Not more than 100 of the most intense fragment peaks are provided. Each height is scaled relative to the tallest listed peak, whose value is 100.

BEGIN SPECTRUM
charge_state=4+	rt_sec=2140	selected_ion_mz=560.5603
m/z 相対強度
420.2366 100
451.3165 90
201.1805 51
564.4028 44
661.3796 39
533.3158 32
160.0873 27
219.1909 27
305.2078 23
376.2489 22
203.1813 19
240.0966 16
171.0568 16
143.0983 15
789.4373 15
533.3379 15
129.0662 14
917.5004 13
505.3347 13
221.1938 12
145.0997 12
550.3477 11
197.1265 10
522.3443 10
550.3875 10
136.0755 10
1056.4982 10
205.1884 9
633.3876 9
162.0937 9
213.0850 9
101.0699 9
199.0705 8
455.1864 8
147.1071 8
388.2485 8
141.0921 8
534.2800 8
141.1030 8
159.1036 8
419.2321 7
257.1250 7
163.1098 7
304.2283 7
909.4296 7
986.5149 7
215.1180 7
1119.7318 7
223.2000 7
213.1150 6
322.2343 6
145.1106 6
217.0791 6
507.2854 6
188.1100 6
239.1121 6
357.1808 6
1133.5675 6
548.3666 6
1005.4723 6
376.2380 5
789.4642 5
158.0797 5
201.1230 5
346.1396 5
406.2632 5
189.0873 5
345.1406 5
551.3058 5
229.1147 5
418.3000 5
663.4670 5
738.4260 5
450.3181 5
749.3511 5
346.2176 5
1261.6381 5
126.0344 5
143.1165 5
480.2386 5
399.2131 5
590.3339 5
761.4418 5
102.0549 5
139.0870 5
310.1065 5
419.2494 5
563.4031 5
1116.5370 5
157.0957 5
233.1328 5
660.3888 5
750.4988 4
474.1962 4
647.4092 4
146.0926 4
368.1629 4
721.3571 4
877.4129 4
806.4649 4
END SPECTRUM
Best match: (+304.21)-DLQQQSEQLDSVLK(+304.21) (confident)
Mods: an iTRAQ 8-plex tag on the N-terminus and an iTRAQ 8-plex tag on K14
Formula: C82[13C]14H163N25[15N]2O33
Calculated mass: 2238.2317 Da
Mass error: -8.7 ppm
Protein match: Synaptosomal-associated protein 47 (Snap47, Q8R570)
Measured neutral mass: 2238.212 Da
Stretches of unproven order: S6-E7, L9-D10
Ions assigned: 101.0699 is imm. Q | 102.0549 is imm. E | 345.1406 is internal-QSE | 420.2366 is b1 | 451.3165 is y1 | 533.3158 is b2 | 564.4028 is y2 | 633.3876 is a3 | 661.3796 is b3 | 663.4670 is y3 | 750.4988 is y4 | 761.4418 is a4 | 789.4373 is b4 | 917.5004 is b5 | 986.5149 is b6-H2O | 1116.5370 is b7-NH3 | 1133.5675 is b7 | 1261.6381 is b8

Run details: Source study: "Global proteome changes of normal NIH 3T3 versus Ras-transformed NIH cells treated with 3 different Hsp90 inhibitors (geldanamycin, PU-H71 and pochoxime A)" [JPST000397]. The specimen is from Mus musculus. Conditions of this sample: material: cultured fibroblast cells; time: 24 h treatment; medium: DMEM with 10% fetal bovine serum; mixed in run: normal NIH-3T3 and Ras-transformed NIH-3T3 cells treated with vehicle (DMSO), geldanamycin, PU-H71 or pochoxime A. The proteins were cleaved with trypsin. Instrument of acquisition: TripleTOF 5600.